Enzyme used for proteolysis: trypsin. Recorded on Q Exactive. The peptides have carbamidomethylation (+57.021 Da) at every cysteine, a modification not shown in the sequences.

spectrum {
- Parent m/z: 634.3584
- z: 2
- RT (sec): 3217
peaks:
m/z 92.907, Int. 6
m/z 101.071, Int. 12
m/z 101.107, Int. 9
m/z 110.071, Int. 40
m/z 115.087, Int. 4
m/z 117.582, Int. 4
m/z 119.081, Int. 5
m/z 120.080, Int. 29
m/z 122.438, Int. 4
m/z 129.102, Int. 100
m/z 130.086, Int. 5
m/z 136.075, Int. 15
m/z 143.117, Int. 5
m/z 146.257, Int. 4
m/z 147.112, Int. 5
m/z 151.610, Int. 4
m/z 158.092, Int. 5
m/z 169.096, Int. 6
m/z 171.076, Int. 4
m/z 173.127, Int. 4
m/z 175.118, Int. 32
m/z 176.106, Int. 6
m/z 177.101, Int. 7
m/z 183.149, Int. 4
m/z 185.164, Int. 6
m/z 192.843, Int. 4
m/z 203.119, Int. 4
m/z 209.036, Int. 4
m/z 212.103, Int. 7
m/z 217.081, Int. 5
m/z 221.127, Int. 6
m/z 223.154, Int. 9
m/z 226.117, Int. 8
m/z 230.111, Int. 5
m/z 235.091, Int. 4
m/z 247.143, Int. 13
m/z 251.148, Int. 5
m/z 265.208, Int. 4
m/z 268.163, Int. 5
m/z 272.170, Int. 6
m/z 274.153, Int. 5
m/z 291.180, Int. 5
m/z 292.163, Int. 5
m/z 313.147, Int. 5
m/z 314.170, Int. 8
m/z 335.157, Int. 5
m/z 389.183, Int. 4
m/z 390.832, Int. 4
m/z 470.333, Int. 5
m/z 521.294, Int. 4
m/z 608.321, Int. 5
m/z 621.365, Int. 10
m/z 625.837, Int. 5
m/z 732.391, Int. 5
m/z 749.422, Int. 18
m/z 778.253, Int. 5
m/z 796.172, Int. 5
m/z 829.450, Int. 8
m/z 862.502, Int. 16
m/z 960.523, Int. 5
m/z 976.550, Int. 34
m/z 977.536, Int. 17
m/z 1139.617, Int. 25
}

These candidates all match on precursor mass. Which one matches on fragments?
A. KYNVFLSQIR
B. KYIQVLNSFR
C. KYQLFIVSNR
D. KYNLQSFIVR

Answer: D (KYNLQSFIVR). b and y ions matched in the spectrum: 5 for A, 4 for B, 4 for C and 7 for D.

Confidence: secure, 99%
Peaks accounted for: Imm-Q 101.071, a1 101.107, Imm-F 120.080, Imm-Y 136.075, y1-NH3 158.092, y1 175.118, b2-H2O 274.153, b2 292.163, b3-NH3 389.183, y5 621.365, parent-NH3 2+ 625.837, y6-NH3 732.391, y6 749.422, y7 862.502, y8 976.550, y9 1139.617